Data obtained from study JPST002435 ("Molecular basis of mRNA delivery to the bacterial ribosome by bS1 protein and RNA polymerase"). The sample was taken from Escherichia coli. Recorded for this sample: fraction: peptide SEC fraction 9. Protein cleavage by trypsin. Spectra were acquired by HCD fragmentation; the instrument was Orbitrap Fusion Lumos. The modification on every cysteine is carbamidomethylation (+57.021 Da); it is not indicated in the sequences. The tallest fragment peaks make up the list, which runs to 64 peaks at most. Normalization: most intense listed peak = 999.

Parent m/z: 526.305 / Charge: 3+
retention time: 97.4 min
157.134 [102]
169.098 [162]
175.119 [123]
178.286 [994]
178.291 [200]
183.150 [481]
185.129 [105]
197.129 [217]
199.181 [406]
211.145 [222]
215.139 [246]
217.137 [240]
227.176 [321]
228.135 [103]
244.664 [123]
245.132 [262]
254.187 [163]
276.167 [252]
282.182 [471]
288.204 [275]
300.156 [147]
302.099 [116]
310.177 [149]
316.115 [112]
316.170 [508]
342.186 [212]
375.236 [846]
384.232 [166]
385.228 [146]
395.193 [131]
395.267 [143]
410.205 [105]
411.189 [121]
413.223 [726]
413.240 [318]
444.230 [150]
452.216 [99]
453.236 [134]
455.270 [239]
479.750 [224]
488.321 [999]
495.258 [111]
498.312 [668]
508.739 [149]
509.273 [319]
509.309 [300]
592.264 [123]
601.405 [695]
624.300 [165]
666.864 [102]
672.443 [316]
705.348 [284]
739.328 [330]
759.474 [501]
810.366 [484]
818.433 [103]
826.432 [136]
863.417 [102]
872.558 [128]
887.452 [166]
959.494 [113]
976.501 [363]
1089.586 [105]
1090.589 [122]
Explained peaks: 175.119 = y1 | 276.167 = y2 | 375.236 = y3 | 488.321 = y4 | 244.664 = y4(2+) | 601.405 = y5 | 672.443 = y6 | 759.474 = y7 | 872.558 = y8 | 227.176 = b2 | 413.240 = b4 | 705.348 = b6 | 818.433 = b7 | 976.501 = b9 | 1089.586 = b10 | 666.864 = y12-H2O(2+) | 887.452 = b8-H2O | 199.181 = a2 | 300.156 = internal IAD | 1090.589 = b10+i
Possible peptides: {"LIADYELSALLVTR": 0.99}
PTMs: none; Molecular formula: C72H121N17O22; Calculated monoisotopic mass: 1575.8872 Da; Intensity explained: 37%; Backbone bonds with an ion: 10 of 13; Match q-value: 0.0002; Protein match: Bifunctional protein HldE (hldE, Q7AAQ7); Residues: 219-232; Precursor neutral mass: 1575.893 Da; Residues the ladder does not order: A3-D4, Y5-E6